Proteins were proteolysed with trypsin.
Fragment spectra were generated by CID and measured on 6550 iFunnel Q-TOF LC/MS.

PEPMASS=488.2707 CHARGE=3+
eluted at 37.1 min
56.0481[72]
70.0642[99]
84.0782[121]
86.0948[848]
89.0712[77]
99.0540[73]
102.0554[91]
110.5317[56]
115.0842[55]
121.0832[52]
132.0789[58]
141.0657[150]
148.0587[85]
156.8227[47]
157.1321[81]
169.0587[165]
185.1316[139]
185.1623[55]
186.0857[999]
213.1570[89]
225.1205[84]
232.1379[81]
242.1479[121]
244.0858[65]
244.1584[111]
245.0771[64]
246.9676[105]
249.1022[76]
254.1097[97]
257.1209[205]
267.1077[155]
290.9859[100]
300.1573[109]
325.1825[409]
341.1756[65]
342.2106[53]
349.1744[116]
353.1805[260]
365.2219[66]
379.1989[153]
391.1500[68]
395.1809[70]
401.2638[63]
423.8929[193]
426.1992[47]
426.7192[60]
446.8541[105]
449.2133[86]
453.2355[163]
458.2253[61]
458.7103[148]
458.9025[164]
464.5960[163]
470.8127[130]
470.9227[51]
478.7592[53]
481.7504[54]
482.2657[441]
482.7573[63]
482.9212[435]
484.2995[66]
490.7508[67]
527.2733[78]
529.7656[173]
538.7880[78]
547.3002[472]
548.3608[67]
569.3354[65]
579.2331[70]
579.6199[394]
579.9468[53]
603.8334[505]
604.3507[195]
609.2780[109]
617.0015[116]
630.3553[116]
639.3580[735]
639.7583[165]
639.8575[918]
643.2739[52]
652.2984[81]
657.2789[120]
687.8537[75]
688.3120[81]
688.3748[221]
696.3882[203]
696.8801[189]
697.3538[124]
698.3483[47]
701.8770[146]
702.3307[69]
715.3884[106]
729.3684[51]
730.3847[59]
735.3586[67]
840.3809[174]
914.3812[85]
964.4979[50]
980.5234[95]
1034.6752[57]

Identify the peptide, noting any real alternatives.
ANALIQHEWRPK
Chance of being right: 99%

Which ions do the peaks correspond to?
70.0642 is P immonium, 86.0948 is L/I immonium, 102.0554 is E immonium, 169.0587 is b2-NH3, 186.0857 is b2, 257.1209 is b3, 353.1805 is b4-NH3, 426.7192 is y6 2+, 481.7504 is y7-H2O 2+, 482.2657 is precursor-H2O 3+, 490.7508 is y7 2+, 538.7880 is y8-NH3 2+, 547.3002 is y8 2+, 603.8334 is y9 2+, 630.3553 is y10-H2O 2+, 639.3580 is y10 2+, 639.8575 is y10 2+ M+1, 687.8537 is y11-NH3 2+, 696.3882 is y11 2+, 698.3483 is y5-NH3, 715.3884 is y5, 730.3847 is b7-H2O, 980.5234 is y7